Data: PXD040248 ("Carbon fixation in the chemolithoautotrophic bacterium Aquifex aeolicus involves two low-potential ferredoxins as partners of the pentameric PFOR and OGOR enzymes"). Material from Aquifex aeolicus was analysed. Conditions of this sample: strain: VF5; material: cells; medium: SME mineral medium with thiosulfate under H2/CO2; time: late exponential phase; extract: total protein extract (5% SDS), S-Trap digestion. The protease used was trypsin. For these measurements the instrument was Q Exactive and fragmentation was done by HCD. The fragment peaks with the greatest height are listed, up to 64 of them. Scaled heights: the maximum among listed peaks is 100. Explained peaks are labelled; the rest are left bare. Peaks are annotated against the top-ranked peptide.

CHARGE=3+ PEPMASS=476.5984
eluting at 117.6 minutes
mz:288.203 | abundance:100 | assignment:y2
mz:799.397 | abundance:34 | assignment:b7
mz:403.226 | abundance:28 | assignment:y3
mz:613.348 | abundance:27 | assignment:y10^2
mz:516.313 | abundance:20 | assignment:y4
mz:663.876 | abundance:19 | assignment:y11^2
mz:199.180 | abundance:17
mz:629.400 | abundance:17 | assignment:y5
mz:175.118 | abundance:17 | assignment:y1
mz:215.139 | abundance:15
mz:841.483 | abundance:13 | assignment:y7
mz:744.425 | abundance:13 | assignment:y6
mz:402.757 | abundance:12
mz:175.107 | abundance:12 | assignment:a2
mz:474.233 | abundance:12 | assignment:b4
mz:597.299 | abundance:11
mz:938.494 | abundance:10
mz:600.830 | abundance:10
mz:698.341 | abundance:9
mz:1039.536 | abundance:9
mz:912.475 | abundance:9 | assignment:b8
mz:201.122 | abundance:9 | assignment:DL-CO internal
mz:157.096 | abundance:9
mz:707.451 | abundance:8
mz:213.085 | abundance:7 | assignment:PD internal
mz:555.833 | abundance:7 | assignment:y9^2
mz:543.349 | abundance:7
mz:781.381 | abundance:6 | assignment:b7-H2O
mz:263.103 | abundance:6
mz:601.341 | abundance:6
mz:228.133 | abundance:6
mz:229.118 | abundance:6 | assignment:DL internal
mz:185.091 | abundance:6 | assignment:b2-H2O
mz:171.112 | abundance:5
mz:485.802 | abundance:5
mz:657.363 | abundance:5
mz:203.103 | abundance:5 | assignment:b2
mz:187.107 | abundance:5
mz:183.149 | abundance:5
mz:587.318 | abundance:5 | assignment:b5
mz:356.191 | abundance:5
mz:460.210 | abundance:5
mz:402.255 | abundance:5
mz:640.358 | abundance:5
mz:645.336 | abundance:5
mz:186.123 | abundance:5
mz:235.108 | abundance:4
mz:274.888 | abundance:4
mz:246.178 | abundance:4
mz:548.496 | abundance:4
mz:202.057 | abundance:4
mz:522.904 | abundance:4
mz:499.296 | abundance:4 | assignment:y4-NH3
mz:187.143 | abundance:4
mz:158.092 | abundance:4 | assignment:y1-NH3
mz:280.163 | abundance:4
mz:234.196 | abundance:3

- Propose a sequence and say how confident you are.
  TTDRLPDLIDLR (confident)

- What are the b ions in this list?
  b2, b4, b5, b7 and b8.

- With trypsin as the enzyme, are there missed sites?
  1 altogether: after R4.

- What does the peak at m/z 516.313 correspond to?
  m/z 516.313 is labelled y4, which refers to the last 4 residues (IDLR), charge 1+.